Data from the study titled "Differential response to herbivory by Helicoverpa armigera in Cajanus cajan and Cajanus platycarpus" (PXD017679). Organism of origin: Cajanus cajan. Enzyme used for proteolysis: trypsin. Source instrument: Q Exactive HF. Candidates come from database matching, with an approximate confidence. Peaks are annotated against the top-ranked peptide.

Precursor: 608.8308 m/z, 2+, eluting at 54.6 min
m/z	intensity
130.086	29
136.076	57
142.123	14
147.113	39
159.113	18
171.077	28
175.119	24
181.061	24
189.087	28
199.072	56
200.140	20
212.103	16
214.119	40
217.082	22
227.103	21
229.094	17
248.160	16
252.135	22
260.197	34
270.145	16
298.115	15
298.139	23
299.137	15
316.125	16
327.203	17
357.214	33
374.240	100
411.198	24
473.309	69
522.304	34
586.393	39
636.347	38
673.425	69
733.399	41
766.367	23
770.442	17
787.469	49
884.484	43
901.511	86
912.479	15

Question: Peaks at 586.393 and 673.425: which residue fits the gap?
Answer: With a residue mass of 87.032, serine (S) matches the gap of 87.032.

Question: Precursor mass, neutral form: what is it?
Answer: Subtract 1.00728 from the m/z and multiply the result by 2: 1215.647 Da.

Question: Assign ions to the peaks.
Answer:
147.113,y1 +K
260.197,y2 +L
374.240,y3 +N
473.309,y4 +V
586.393,y5 +L
673.425,y6 +S
787.469,y7 +N
901.511,y8 +N
217.082,b2 +ES
130.086,y1-NH3
357.214,y3-NH3
770.442,y7-NH3
884.484,y8-NH3
199.072,b2-H2O
298.139,b3-H2O
189.087,a2
214.119,VN internal
229.094,NN internal
298.115,NNS-H2O internal
316.125,NNS internal
327.203,LVN internal

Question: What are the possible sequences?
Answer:
1) ESVNNSLVNLK - near certain, 99%

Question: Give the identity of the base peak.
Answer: m/z 374.240: y3, the last 3 residues (NLK), charge 1+.